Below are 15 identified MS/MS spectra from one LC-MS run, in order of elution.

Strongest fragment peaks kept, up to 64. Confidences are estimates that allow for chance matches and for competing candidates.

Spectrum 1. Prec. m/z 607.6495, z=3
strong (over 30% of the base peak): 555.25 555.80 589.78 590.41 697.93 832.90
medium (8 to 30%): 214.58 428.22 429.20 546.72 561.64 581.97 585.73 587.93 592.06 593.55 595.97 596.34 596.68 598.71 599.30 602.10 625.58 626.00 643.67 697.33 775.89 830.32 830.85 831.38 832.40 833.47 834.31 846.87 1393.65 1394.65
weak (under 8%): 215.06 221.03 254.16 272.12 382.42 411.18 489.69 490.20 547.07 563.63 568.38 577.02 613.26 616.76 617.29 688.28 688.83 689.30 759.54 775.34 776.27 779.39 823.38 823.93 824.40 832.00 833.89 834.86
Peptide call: [TMTpro]-TYHGSGANVSDRPR
Est. probability: 90%
Monoisotopic mass: 1819.9250 Da
Explained intensity: 14%
Backbone bonds with an ion: 7 of 13
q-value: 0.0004
Protein match: Phytanoyl-CoA dioxygenase (KY5_6720, A0A291QJJ7)
Protein's organism: Streptomyces formicae
Ion assignments: {"y3²⁺": 214.58, "y2-H2O": 254.16, "b4²⁺": 382.42, "y3-NH3": 411.18, "y3": 428.22, "b7²⁺": 489.69, "b8²⁺": 546.72, "b9²⁺": 596.68, "y5-NH3": 613.26, "b11²⁺": 697.33, "b12²⁺": 775.34, "b13²⁺": 823.93, "b5-H2O": 832.40, "b11": 1393.65}

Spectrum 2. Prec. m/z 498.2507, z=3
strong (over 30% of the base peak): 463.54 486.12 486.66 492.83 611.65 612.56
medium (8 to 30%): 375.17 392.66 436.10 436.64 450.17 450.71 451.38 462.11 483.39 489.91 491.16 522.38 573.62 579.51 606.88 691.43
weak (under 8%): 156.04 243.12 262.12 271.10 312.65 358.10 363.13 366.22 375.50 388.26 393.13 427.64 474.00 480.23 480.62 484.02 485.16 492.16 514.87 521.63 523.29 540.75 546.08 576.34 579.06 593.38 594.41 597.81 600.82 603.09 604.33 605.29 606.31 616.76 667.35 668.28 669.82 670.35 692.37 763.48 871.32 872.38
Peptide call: [TMTpro]-YC[Carbamidomethyl]SSSLQTSR
Est. probability: 90%
Monoisotopic mass: 1491.7312 Da
Explained intensity: 5%
Backbone bonds with an ion: 4 of 9
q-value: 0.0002
Protein match: 3-ketoacyl-CoA thiolase, Acetyl-CoA acetyltransferase (KY5_3277, A0A291Q9Z2)
Protein's organism: Streptomyces formicae
Ion assignments: {"y2": 262.12, "y3": 363.13, "b5-H2O²⁺": 436.10, "y5": 604.33, "y6": 691.43, "y6 iso1": 692.37}

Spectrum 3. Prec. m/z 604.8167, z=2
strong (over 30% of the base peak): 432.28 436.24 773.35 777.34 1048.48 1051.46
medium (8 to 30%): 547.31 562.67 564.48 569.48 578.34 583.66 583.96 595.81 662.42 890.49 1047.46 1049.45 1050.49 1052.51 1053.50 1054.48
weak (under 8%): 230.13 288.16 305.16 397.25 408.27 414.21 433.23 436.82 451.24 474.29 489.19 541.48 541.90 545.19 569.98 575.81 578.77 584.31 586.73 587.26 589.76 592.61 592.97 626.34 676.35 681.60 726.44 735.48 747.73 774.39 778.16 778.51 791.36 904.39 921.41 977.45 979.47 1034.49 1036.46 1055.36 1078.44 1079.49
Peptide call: [TMTpro]-MPEDLSGR
Est. probability: 99%
Monoisotopic mass: 1207.6192 Da
Explained intensity: 50%
Backbone bonds with an ion: 7 of 7
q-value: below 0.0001
Protein match: Uracil phosphoribosyltransferase (upp, A0ABY3WU00)
Protein's organism: Streptomyces formicae
Ion assignments: {"a1": 408.27, "y4-H2O": 414.21, "y4": 432.28, "y4 iso1": 433.23, "b1": 436.24, "y5": 547.31, "precursor-H2O²⁺": 595.81, "b3": 662.42, "y6": 676.35, "y7": 773.35, "y7 iso1": 774.39, "b4": 777.34, "b4 iso1": 778.16, "b5": 890.49, "b6": 977.45, "b7": 1034.49}

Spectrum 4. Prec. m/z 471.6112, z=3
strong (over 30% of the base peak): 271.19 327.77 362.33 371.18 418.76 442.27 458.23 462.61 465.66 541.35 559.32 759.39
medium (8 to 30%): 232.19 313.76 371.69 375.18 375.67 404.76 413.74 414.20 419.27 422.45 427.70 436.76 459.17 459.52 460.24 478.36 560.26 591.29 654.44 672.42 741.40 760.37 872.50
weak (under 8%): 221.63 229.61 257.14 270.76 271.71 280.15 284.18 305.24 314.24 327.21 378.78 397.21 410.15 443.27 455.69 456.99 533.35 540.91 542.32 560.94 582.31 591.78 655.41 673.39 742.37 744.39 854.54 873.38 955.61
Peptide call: [TMTpro]-HVLSLTPEGR
Est. probability: 99%
Monoisotopic mass: 1411.8108 Da
Explained intensity: 74%
Backbone bonds with an ion: 7 of 9
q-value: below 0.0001
Protein match: Transcriptional regulator, PadR family (KY5_0543, A0A291Q1E0)
Protein's organism: Streptomyces formicae
Ion assignments: {"b1²⁺": 221.63, "y4²⁺": 229.61, "y2": 232.19, "b2²⁺": 271.19, "y5²⁺": 280.15, "b3²⁺": 327.77, "b4²⁺ or y7-H2O²⁺": 371.18, "a1": 414.20, "b5-H2O²⁺": 418.76, "b5²⁺ or y8-H2O²⁺": 427.70, "y8²⁺": 436.76, "b1": 442.27, "b1 iso1": 443.27, "y4": 458.23, "y4 iso1": 459.17, "precursor-H2O³⁺": 465.66, "b6²⁺": 478.36, "b2": 541.35, "b2 iso1": 542.32, "y5": 559.32, "y5 iso1": 560.26, "b8-H2O²⁺": 582.31, "b8²⁺": 591.29, "b3": 654.44, "b3 iso1": 655.41, "y6": 672.42, "y6 iso1": 673.39, "b4 or y7-H2O": 741.40, "y7": 759.39, "y7 iso1": 760.37, "b5": 854.54, "y8": 872.50, "y8 iso1": 873.38, "b6": 955.61}

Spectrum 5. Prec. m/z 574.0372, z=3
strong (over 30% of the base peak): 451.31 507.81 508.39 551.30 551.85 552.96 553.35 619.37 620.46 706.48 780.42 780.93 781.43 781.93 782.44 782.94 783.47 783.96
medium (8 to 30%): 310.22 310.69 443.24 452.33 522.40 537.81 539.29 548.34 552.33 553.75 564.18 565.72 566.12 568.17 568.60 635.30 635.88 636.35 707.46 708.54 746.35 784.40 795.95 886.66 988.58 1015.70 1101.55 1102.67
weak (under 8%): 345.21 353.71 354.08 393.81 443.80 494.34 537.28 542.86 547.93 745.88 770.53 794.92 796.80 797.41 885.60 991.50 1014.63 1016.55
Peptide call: [TMTpro]-RLVIVESPAK[TMTpro]
Est. probability: 99%
Monoisotopic mass: 1719.0904 Da
Explained intensity: 29%
Backbone bonds with an ion: 6 of 9
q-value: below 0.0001
Protein match: DNA topoisomerase 1 (topA, A0ABY3WE57)
Protein's organism: Streptomyces formicae
Ion assignments: {"y3²⁺": 310.22, "y4²⁺": 353.71, "b4²⁺": 393.81, "b5²⁺": 443.24, "y1": 451.31, "y1 iso1": 452.33, "b6²⁺": 507.81, "y2": 522.40, "b7²⁺": 551.85, "precursor-H2O³⁺": 568.17, "y3": 619.37, "b9²⁺": 635.88, "y4": 706.48, "y4 iso1": 707.46, "b5": 885.60, "b6": 1014.63, "b7": 1101.55}

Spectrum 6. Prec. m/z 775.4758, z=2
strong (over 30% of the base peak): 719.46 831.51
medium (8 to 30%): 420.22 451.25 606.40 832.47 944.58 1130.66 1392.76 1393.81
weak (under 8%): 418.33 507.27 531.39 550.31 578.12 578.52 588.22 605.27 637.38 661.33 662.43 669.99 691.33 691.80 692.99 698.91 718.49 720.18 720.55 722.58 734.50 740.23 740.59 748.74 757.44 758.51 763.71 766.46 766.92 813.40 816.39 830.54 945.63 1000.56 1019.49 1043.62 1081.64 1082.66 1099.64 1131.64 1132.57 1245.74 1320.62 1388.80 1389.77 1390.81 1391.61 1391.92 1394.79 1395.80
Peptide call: [TMTpro]-DSVLPPSVK[TMTpro]
Est. probability: 99%
Monoisotopic mass: 1548.9372 Da
Explained intensity: 75%
Backbone bonds with an ion: 8 of 8
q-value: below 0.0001
Ion assignments: {"b1": 420.22, "y1": 451.25, "b2": 507.27, "y2": 550.31, "b3": 606.40, "y3": 637.38, "b4": 719.46, "y4": 734.50, "precursor-H2O²⁺": 766.46, "b5": 816.39, "y5": 831.51, "y5 iso1": 832.47, "y6": 944.58, "y6 iso1": 945.63, "b7": 1000.56, "y7": 1043.62, "b8-H2O": 1081.64, "b8-H2O iso1": 1082.66, "b8": 1099.64, "y8": 1130.66, "y8 iso1": 1131.64}

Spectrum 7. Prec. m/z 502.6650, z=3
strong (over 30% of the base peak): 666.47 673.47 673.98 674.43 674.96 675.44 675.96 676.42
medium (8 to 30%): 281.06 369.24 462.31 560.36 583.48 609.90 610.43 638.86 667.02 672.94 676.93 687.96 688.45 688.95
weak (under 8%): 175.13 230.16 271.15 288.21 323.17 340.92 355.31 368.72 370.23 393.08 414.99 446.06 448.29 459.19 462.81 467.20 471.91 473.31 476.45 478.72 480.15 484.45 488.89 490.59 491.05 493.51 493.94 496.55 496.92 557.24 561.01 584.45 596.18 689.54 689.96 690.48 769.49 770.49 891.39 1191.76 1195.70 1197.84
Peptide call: [TMTpro]-K[TMTpro]WPVVLR
Est. probability: 90%
Monoisotopic mass: 1504.9739 Da
Explained intensity: 19%
Backbone bonds with an ion: 5 of 6
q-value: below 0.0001
Protein match: ABC transporter ATP-binding protein (KY5_2386c, A0A291Q7J4)
Protein's organism: Streptomyces formicae
Ion assignments: {"y1": 175.13, "y2-NH3": 271.15, "y3-H2O or b1²⁺": 369.24, "b2²⁺": 462.31, "precursor-H2O³⁺": 496.92, "b4²⁺": 560.36, "y5": 583.48, "y5 iso1": 584.45, "b5²⁺": 609.90, "b6²⁺": 666.47, "y6": 769.49, "y6 iso1": 770.49}

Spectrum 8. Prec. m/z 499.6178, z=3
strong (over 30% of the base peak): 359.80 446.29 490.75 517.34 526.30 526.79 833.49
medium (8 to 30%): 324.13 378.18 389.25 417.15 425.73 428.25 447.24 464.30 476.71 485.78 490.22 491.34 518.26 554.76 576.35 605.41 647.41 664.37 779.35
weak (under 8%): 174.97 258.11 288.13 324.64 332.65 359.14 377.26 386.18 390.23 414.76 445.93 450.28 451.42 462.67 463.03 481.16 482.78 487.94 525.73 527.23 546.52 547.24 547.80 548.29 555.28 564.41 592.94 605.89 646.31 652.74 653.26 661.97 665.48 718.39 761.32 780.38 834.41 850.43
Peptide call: [TMTpro]-GTLAADFAGTLR
Est. probability: 99%
Monoisotopic mass: 1495.8319 Da
Explained intensity: 65%
Backbone bonds with an ion: 9 of 11
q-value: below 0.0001
Protein match: Htaa domain-containing protein (KY5_2269c, A0A291Q726)
Protein's organism: Streptomyces formicae
Ion assignments: {"y2": 288.13, "y6²⁺": 332.65, "b5²⁺": 359.80, "y3": 389.25, "y8²⁺": 425.73, "y4-H2O": 428.25, "y4": 446.29, "y4 iso1": 447.24, "b7²⁺": 490.75, "y5": 517.34, "y5 iso1": 518.26, "b8²⁺": 526.30, "b9²⁺": 554.76, "b3": 576.35, "b10²⁺": 605.41, "b4": 647.41, "b11²⁺": 661.97, "y6": 664.37, "y6 iso1": 665.48, "b5": 718.39, "y7": 779.35, "y7 iso1": 780.38, "b6": 833.49, "b6 iso1": 834.41, "y8": 850.43}

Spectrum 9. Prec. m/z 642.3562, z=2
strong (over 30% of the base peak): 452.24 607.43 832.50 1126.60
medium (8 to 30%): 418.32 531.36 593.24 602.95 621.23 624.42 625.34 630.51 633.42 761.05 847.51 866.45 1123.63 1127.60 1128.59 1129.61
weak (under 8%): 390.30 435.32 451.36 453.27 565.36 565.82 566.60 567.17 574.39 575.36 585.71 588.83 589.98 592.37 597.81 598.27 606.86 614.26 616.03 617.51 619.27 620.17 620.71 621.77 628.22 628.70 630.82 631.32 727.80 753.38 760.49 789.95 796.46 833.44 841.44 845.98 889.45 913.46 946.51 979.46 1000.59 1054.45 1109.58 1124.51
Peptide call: [TMTpro]-LLWDGGYR
Est. probability: 99%
Monoisotopic mass: 1282.6995 Da
Explained intensity: 40%
Backbone bonds with an ion: 7 of 7
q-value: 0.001
Protein match: Luciferase-like domain-containing protein (KY5_7573, A0A291QLK5)
Protein's organism: Streptomyces formicae
Ion assignments: {"a1": 390.30, "b1": 418.32, "y4": 452.24, "y4 iso1": 453.27, "b2": 531.36, "y5": 567.17, "precursor-H2O²⁺": 633.42, "y6": 753.38, "b4": 832.50, "b4 iso1": 833.44, "y7": 866.45, "b5": 889.45, "b6": 946.51, "b7": 1109.58}

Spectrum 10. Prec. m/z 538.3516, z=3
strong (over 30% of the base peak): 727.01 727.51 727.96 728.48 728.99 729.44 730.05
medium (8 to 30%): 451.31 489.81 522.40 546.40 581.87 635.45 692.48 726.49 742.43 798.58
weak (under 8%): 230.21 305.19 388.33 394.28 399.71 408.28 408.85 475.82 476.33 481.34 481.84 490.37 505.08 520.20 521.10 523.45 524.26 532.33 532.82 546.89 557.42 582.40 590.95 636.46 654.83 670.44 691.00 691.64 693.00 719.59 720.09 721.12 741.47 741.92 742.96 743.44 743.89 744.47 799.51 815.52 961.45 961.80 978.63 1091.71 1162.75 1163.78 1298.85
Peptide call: [TMTpro]-RLLQYLAK[TMTpro]
Est. probability: 90%
Monoisotopic mass: 1612.0321 Da
Explained intensity: 16%
Backbone bonds with an ion: 4 of 7
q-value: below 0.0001
Protein match: Small ribosomal subunit protein uS15 (rpsO, A0ABY3WJI7)
Protein's organism: Streptomyces formicae
Ion assignments: {"b4²⁺": 408.28, "y1": 451.31, "b5²⁺": 489.81, "y2": 522.40, "y2 iso1": 523.45, "b6²⁺ or a2": 546.40, "b2-NH3": 557.42, "b7²⁺": 581.87, "y3": 635.45, "y3 iso1": 636.46, "b3-NH3": 670.44, "y4": 798.58, "y4 iso1": 799.51, "b4": 815.52, "b5": 978.63, "b6": 1091.71, "b7": 1162.75, "b7 iso1": 1163.78}

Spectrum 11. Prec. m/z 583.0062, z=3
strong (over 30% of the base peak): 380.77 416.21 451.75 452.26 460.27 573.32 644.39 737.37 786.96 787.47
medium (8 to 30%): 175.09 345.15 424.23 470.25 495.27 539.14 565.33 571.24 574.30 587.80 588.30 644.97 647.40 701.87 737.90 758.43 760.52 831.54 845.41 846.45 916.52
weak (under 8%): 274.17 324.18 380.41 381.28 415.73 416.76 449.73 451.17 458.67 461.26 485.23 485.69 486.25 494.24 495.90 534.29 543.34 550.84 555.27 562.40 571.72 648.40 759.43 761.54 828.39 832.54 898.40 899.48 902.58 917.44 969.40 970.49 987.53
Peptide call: [TMTpro]-QTLLAASNALDAVR
Est. probability: 99%
Monoisotopic mass: 1745.9960 Da
Explained intensity: 56%
Backbone bonds with an ion: 12 of 13
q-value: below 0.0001
Protein match: Uncharacterized protein (KY5_2432, A0A291Q6N6)
Protein's organism: Streptomyces formicae
Ion assignments: {"y1": 175.09, "y2": 274.17, "y3": 345.15, "b4²⁺": 380.77, "y9²⁺": 458.67, "y4": 460.27, "y4 iso1": 461.26, "y10²⁺": 494.24, "b7²⁺": 495.27, "b2": 534.29, "b8-H2O²⁺": 543.34, "y11²⁺": 550.84, "y5-H2O": 555.27, "y5": 573.32, "y5 iso1": 574.30, "b9²⁺": 587.80, "y6": 644.39, "b3": 647.40, "b3 iso1": 648.40, "b11²⁺": 701.87, "b12²⁺": 737.37, "y7": 758.43, "y7 iso1": 759.43, "b4": 760.52, "b4 iso1": 761.54, "b13²⁺": 786.96, "y8-NH3": 828.39, "b5": 831.54, "b5 iso1": 832.54, "y8": 845.41, "y8 iso1": 846.45, "y9-NH3": 899.48, "b6": 902.58, "y9": 916.52, "y9 iso1": 917.44, "y10": 987.53}

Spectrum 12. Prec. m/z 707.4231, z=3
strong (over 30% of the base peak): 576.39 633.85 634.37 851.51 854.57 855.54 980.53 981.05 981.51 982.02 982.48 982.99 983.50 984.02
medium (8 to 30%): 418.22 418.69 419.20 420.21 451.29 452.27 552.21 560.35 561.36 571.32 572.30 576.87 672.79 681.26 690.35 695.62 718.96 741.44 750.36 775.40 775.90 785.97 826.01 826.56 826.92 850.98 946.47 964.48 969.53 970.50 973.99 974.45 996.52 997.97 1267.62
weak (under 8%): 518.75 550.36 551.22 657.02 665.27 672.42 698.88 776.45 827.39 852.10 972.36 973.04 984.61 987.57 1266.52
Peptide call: [TMTpro]-DLK[TMTpro]ADDLGLPLSVR
Est. probability: 99%
Monoisotopic mass: 2119.2498 Da
Explained intensity: 25%
Backbone bonds with an ion: 8 of 13
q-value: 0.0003
Protein match: Secreted protein (KY5_6591c, A0A291QIR5)
Protein's organism: Streptomyces formicae
Ion assignments: {"b1": 420.21, "b4²⁺": 518.75, "y5": 571.32, "y5 iso1": 572.30, "b5²⁺": 576.39, "b6²⁺": 633.85, "b7²⁺": 690.35, "b8²⁺": 718.96, "y7": 741.44, "b9²⁺": 775.90, "y13²⁺": 851.51, "y8": 854.57, "y9": 969.53, "y9 iso1": 970.50, "b13²⁺": 973.99, "b6": 1266.52}

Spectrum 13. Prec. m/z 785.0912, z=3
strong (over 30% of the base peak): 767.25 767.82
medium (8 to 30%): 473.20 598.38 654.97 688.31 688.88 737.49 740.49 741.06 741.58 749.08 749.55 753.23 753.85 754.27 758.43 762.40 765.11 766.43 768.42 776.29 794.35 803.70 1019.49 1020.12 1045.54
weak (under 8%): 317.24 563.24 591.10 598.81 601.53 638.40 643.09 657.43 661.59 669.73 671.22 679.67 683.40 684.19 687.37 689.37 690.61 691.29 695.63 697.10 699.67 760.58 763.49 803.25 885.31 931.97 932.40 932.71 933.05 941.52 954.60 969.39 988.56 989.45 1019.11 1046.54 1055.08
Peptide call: [TMTpro]-YEVDSLIAIGGEDTLGVAAR
Est. probability: 90%
Monoisotopic mass: 2352.2497 Da
Explained intensity: 26%
Backbone bonds with an ion: 6 of 19
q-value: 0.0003
Protein match: Pyrophosphate--fructose 6-phosphate 1-phosphotransferase (pfp, A0A291Q5P3)
Protein's organism: Streptomyces formicae
Ion assignments: {"y3": 317.24, "y5": 473.20, "b10²⁺": 683.40, "y7": 687.37, "b12-H2O²⁺": 767.25, "b12²⁺": 776.29, "y10": 988.56, "b17²⁺": 1019.49, "y11": 1045.54, "y11 iso1": 1046.54}

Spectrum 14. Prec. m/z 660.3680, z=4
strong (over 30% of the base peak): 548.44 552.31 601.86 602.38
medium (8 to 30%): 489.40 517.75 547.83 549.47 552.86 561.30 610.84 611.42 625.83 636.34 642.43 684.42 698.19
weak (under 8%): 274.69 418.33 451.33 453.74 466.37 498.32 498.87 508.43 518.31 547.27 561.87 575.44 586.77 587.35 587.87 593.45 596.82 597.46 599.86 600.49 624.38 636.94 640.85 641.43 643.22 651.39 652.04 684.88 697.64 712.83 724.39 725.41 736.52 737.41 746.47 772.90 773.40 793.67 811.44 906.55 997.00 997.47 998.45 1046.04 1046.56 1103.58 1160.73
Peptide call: [TMTpro]-FASLNSAVWSGGSFIYVPK[TMTpro]
Est. probability: 90%
Monoisotopic mass: 2637.4452 Da
Explained intensity: 13%
Backbone bonds with an ion: 4 of 18
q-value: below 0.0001
Protein match: Iron-sulfur cluster assembly protein SufB (KY5_1846c, A0A291Q605)
Protein's organism: Streptomyces formicae
Ion assignments: {"y1": 451.33, "b8²⁺": 547.83, "y2": 548.44, "y2 iso1": 549.47, "y9²⁺": 636.34, "b10²⁺": 684.42}

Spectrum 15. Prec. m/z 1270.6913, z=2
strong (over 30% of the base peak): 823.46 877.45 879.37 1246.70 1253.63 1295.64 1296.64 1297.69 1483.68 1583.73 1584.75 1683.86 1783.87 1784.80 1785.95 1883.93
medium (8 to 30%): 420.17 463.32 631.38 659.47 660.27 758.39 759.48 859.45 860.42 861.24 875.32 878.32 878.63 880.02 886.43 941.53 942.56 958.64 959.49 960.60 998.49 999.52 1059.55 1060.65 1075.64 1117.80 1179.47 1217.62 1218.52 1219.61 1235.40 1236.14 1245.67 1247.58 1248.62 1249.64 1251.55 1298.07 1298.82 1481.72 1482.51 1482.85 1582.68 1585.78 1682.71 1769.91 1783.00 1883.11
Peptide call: [TMTpro]-GTPVVTVTGEPAELLMFVYGR
Est. probability: 90%
Monoisotopic mass: 2539.3681 Da
Explained intensity: 17%
Backbone bonds with an ion: 8 of 20
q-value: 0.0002
Protein match: Uncharacterized protein (KY5_2021, A0A291Q5P7)
Protein's organism: Streptomyces formicae
Ion assignments: {"b2": 463.32, "a4": 631.38, "b4": 659.47, "b4 iso1": 660.27, "b5": 758.39, "b6": 859.45, "y17²⁺ or b7-NH3": 941.53, "b7": 958.64, "y8": 998.49, "b8": 1059.55, "b10": 1245.67, "y11": 1295.64, "y13": 1481.72, "y14": 1582.68, "y16": 1783.00}

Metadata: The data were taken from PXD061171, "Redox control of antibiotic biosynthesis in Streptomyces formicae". Sample from Streptomyces formicae. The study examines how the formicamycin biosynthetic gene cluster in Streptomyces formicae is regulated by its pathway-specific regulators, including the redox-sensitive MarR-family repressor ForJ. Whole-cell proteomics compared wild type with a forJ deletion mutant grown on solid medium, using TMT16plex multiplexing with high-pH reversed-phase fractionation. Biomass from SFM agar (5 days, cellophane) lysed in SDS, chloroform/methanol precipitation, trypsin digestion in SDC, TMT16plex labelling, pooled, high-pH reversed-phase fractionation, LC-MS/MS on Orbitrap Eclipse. Conditions of this sample: material: whole-cell biomass; medium: SFM agar; time: 5 days growth. Digestion was done with trypsin. Instrument: Orbitrap Eclipse, CID. Low-resolution MS/MS; allow 0.5 m/z on fragment masses.